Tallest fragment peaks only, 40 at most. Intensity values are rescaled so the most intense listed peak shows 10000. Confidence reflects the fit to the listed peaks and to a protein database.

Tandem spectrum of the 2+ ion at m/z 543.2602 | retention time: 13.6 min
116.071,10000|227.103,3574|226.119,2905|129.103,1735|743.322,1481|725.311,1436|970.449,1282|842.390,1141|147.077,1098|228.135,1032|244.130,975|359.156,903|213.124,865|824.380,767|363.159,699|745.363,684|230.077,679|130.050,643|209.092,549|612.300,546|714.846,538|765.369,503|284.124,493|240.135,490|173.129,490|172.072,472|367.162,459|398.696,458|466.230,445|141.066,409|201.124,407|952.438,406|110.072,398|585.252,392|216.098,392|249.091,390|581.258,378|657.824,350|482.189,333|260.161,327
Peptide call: DKDPEGTVQP 0.99
PTMs: none
Calculated mass: 1084.5037 Da
Precursor error: +2.0 ppm
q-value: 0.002
Source protein: Cysteine-rich protein 2 (Crip2, Q9DCT8)
Position in protein: 199-208
Organism: Mus musculus
Neutral mass: 1084.506 Da
Peak identities: y1 = 116.071; int. TV-CO = 173.129; int. TV = 201.124; b2-H2O = 226.119; b2-NH3 = 227.103; int. VQ = 228.135; b2 = 244.130; b5-H2O 2+ = 284.124; b3 = 359.156; b7-H2O 2+ = 363.159; b5 = 585.252; y6-H2O = 612.300; b7-H2O = 725.311; b7 = 743.322; b8-H2O = 824.380; b8 = 842.390; b9-H2O = 952.438; b9 = 970.449

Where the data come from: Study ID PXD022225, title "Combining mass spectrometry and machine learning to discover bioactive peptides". Derived from Mus musculus. No digest: the peptides were measured without adding a protease. Fragmentation technique: HCD.